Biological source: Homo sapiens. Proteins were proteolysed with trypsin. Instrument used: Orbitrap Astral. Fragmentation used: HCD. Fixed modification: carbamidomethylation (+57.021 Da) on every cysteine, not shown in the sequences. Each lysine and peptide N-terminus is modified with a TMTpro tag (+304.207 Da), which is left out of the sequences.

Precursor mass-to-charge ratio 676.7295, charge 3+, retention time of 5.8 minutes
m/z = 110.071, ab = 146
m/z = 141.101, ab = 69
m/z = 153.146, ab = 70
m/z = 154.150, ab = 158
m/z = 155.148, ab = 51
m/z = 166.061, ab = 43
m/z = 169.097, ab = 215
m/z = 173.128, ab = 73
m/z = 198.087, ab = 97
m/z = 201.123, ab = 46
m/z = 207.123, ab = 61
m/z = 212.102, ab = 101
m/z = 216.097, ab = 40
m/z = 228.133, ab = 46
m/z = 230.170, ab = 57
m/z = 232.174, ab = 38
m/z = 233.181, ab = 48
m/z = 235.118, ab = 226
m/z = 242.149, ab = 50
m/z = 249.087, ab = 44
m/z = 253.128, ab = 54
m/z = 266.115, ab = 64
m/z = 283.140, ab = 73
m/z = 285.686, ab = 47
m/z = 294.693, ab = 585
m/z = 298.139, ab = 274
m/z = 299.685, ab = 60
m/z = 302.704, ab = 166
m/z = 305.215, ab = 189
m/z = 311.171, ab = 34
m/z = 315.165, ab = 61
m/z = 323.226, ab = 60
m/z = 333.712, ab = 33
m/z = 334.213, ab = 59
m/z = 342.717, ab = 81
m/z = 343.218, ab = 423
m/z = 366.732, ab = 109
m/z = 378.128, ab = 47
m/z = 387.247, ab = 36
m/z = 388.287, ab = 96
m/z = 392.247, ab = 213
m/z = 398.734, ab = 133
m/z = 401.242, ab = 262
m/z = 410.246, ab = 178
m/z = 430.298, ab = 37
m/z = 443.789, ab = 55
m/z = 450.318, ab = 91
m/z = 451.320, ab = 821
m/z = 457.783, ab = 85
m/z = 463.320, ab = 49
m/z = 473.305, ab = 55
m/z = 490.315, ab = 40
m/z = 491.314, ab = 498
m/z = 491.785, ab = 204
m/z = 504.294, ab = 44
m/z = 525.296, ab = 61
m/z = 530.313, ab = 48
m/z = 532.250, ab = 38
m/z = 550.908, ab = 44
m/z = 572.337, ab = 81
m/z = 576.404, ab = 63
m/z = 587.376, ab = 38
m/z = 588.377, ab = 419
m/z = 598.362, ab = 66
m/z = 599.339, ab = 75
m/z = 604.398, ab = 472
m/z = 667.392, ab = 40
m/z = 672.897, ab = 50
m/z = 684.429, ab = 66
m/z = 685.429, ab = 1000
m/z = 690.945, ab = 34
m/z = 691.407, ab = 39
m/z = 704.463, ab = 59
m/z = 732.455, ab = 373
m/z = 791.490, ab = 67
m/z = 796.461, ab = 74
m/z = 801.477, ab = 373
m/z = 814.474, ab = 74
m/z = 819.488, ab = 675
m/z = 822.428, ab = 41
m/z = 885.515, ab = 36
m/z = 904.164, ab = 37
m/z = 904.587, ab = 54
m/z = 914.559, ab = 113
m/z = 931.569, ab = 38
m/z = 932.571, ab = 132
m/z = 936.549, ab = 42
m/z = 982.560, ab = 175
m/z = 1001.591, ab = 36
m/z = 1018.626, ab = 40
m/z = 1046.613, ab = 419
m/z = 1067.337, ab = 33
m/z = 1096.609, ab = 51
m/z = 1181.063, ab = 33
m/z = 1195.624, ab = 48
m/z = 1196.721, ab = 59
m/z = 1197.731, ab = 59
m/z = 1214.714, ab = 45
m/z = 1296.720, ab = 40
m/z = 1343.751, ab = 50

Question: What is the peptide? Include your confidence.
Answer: SVLQSINPAEPHK, probability 99%

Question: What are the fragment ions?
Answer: [(110.071, "H immonium"), (141.101, "PA-CO internal"), (169.097, "PA internal"), (173.128, "SI-CO internal"), (198.087, "QS-H2O internal"), (201.123, "SI internal"), (207.123, "PH-CO internal"), (212.102, "NP internal"), (216.097, "QS internal"), (228.133, "IN internal"), (235.118, "PH internal"), (242.149, "LQ internal"), (283.140, "NPA internal"), (294.693, "y2 2+"), (298.139, "PAE internal"), (305.215, "whole tag"), (315.165, "SIN internal"), (343.218, "y3 2+"), (392.247, "b1"), (398.734, "y4-H2O 2+"), (451.320, "y1"), (463.320, "a2"), (473.305, "b2-H2O"), (491.314, "b2"), (491.785, "y6 2+"), (532.250, "PAEPH internal"), (576.404, "a3"), (588.377, "y2"), (604.398, "b3"), (685.429, "y3"), (704.463, "a4"), (732.455, "b4"), (791.490, "a5"), (796.461, "y4-H2O"), (801.477, "b5-H2O"), (814.474, "y4"), (819.488, "b5"), (885.515, "y5"), (914.559, "b6-H2O"), (932.571, "b6"), (982.560, "y6"), (1018.626, "a7"), (1046.613, "b7"), (1096.609, "y7"), (1214.714, "b9"), (1296.720, "y9"), (1343.751, "b10")]

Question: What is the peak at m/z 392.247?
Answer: mz=392.247; ion=b1; description=the first residue (S), charge 1+

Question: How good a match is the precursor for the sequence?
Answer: The m/z calculates to 676.7293, so the error is +0.3 ppm.